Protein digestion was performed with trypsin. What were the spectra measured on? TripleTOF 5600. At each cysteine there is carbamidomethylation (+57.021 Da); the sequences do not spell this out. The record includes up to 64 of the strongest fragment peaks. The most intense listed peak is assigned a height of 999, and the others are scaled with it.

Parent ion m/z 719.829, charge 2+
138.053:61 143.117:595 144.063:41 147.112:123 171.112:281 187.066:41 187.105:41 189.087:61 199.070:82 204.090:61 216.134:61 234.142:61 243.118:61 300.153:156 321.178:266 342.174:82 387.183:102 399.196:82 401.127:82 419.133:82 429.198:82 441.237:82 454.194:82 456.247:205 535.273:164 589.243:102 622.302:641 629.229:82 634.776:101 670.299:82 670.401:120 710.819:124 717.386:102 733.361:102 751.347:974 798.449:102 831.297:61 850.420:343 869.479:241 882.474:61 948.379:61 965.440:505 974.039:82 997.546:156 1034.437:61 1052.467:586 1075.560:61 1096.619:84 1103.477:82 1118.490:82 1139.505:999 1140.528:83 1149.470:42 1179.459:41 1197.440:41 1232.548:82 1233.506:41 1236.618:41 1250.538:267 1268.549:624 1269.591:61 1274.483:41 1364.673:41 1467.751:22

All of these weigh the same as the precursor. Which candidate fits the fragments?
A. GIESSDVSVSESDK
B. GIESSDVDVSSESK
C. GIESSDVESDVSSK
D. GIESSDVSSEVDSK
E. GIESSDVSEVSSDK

C, sequence GIESSDVESDVSSK.

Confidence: confident, 99%
Fragment annotation: 143.117 [a2] | 147.112 [y1] | 171.112 [b2] | 216.134 [y2-H2O] | 234.142 [y2] | 300.153 [b3] | 321.178 [y3] | 387.183 [b4] | 535.273 [y5] | 589.243 [b6] | 622.302 [y6] | 634.776 [y12 2+] | 670.299 [b7-H2O] | 710.819 [precursor-H2O 2+] | 751.347 [y7] | 850.420 [y8] | 965.440 [y9] | 1052.467 [y10] | 1118.490 [b11] | 1139.505 [y11] | 1250.538 [y12-H2O] | 1268.549 [y12]